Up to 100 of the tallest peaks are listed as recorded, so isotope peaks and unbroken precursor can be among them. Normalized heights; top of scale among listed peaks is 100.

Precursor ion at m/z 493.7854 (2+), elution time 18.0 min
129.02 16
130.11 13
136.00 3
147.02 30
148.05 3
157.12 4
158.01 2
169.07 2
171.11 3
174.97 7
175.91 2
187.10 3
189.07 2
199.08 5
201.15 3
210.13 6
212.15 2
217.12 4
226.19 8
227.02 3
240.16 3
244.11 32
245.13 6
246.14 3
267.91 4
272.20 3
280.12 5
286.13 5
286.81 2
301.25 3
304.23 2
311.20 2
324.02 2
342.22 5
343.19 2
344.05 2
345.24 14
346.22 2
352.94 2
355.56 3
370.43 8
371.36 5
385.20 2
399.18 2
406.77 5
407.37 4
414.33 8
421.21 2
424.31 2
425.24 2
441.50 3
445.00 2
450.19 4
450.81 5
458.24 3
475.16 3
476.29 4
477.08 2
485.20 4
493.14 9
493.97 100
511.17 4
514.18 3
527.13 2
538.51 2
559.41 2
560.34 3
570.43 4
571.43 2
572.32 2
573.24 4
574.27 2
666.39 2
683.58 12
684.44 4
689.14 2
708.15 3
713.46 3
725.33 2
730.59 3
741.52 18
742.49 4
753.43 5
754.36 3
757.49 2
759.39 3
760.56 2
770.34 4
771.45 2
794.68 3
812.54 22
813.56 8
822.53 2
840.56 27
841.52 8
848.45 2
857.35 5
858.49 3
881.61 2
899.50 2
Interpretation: SSELRPAVK
Match probability: 99%
Mods: none | Formula: C42H75N13O14 | Theoretical neutral mass: 985.5556 Da | Mass error: +0.6 ppm | Bond coverage: 7 of 8 | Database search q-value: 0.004 | Neutral mass: 985.556 Da | Cleavage: one end was not made by the enzyme
Explained peaks:
- y4, 414.33
- y5, 570.43
- y6, 683.58
- y7, 812.54
- y7^2+, 406.77
- y8, 899.50
- b2, 174.97
- b3, 304.23
- b5, 573.24
- b7, 741.52
- b8, 840.56
- y1-H2O, 129.02
- y6-NH3, 666.39
- y7-H2O, 794.68
- y8-H2O, 881.61
- b2-H2O, 157.12
- b3-H2O, 286.13
- b4-H2O, 399.18
- b8-H2O, 822.53
- y1 or a2, 147.02
- y5 isotope, 571.43
- b5 isotope, 574.27
- y6 isotope, 684.44
- b7 isotope, 742.49
- y7 isotope, 813.56
- b8 isotope, 841.52

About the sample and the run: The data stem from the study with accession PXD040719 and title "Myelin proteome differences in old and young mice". organism=Mus musculus. Sample details: strain: C57BL/6J; material: sciatic nerve myelin fraction (pooled nerves); extract: myelin isolated by sucrose gradient ultracentrifugation. The protease used was trypsin. Note that the data were acquired on Orbitrap Fusion Lumos with HCD fragmentation. Fragments were measured at unit resolution, so match them within 0.5 m/z.